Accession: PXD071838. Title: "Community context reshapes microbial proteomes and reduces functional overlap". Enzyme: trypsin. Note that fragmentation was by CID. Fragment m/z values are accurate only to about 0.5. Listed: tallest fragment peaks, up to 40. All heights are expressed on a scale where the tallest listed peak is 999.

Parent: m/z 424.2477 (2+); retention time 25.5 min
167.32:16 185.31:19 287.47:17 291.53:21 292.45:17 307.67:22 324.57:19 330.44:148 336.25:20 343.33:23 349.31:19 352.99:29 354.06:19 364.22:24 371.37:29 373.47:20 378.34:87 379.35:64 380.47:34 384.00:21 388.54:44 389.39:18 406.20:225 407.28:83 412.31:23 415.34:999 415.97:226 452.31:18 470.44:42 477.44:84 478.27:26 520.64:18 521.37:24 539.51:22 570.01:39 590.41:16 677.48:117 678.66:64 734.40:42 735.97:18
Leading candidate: LGSLVSSGK
Match probability: 99%
Modifications: none
Elemental formula: C36H66N10O13
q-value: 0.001
Protein match: Threonine dehydrogenase (SAMN02745229_01449, A0A1M5YFM8)
Protein positions: 305-313
Residues whose order the peaks leave open: L1-G2, S3-L4, S6-K9
Ion assignments: y(4) at 378.34 | y(5) +V at 477.44 | y(7) +SL at 677.48 | b(4) at 371.37 | b(5) +V at 470.44 | y(7)-H2O(2+) at 330.44 | b(6)-H2O at 539.51 | a(4) at 343.33 | precursor-H2O(2+) at 415.34 | y(5) isotope at 478.27 | y(7) isotope at 678.66